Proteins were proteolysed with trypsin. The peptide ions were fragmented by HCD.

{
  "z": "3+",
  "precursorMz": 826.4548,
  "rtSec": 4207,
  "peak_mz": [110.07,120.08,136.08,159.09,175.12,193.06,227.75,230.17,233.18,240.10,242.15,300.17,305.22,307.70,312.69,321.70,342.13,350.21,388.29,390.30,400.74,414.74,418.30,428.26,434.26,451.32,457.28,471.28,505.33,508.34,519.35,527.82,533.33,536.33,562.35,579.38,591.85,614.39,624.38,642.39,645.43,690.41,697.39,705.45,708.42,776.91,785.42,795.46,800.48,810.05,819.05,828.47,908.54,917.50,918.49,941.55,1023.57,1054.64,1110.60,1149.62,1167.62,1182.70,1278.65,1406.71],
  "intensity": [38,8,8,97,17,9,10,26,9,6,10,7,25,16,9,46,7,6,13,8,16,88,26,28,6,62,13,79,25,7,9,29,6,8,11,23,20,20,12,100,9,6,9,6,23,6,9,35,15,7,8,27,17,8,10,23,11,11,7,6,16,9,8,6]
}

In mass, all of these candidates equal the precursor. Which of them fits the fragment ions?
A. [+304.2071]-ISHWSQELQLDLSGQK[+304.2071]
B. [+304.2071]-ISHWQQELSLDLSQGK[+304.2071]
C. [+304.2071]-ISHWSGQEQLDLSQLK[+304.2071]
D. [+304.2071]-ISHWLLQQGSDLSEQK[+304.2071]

D
Count the b and y ions that match: 9 for A, 10 for B, 8 for C and 22 for D.

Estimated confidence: 90%
Assignments: Imm-H = 110.07 | Imm-W = 159.09 | int LQ = 242.15 | int WL = 300.17 | intact tag = 305.22 | b3-H2O++ = 312.69 | b3++ = 321.70 | a1+ = 390.30 | b4++ = 414.74 | b1+ = 418.30 | y1+ = 451.32 | b5++ = 471.28 | b2+ = 505.33 | b6++ = 527.82 | y2-NH3+ = 562.35 | y2+ = 579.38 | b7++ = 591.85 | a3+ = 614.39 | b3-H2O+ = 624.38 | b3+ = 642.39 | y3-H2O+ = 690.41 | y3+ = 708.42 | b11-NH3++ = 776.91 | b11++ = 785.42 | y4+ = 795.46 | a4+ = 800.48 | b4+ = 828.47 | y5+ = 908.54 | y13++ = 918.49 | b5+ = 941.55 | y6+ = 1023.57 | b6+ = 1054.64 | y7+ = 1110.60 | y8-H2O+ = 1149.62 | y8+ = 1167.62 | b7+ = 1182.70 | y9-NH3+ = 1278.65 | y10-NH3+ = 1406.71